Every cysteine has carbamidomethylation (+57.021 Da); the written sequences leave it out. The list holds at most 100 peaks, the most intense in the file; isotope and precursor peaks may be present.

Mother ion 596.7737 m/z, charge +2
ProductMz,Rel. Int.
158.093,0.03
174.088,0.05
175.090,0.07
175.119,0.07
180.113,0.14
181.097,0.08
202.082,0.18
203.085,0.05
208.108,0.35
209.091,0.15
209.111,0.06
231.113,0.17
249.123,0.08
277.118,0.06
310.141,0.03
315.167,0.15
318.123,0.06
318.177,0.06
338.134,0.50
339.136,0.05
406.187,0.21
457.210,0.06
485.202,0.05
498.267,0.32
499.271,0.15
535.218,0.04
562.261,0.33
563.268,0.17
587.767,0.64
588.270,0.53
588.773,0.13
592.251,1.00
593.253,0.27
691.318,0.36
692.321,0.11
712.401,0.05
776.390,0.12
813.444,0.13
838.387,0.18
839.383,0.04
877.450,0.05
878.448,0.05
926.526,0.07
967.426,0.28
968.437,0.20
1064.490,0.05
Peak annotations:
y1-NH3+	158.093
y1+	175.119
b2-H2O+	208.108
b2-NH3+	209.091
b2-H2O+ isotope	209.111
EF-CO internal	249.123
EF internal	277.118
y2-NH3+	318.123
b3-NH3+	338.134
b3-NH3+ isotope	339.136
y3+	406.187
b4-NH3+	485.202
precursor-H2O++	587.767
precursor-H2O++ isotope	588.270
precursor-H2O++ 2nd isotope	588.773
y5+	592.251
y5+ isotope	593.253
y6+	691.318
y6+ isotope	692.321
y7+	838.387
y7+ isotope	839.383
y8+	967.426
y8+ isotope	968.437
y9+	1064.490
Rank 1: QPEFVGEACR (99%)
Backbone bonds with an ion: 7 of 9
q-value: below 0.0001
Source protein: 1-(5-phosphoribosyl)-5-[(5-phosphoribosylamino)methylideneamino] imidazole-4-carboxamide isomerase (hisA, Q9HU43)
Measured neutral mass: 1191.533 Da
Likely co-fragmented peptide: NSLTTLPM[Oxidation]GGGK, 2+, precursor 596.31. Ions: b2+ 202.082, b3+ 315.167, y4+ 318.177, y6+ 562.261, y9+ 877.450

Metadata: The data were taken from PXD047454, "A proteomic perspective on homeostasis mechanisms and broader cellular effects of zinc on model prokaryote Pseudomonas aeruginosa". The specimen is from Pseudomonas aeruginosa PAO1. Cell pellets lysed in HEPES/SDS, benzonase, DTT/iodoacetamide, magnetic bead (SP3-like) clean-up, trypsin digestion; C18 nanoLC 240-min gradient on Q Exactive, DDA top10 and DIA 24 m/z windows. Experimental condition: material: cells; medium: M9 minimal medium; time: 16 h (mid-log phase). enzyme=trypsin. The data come from Q Exactive.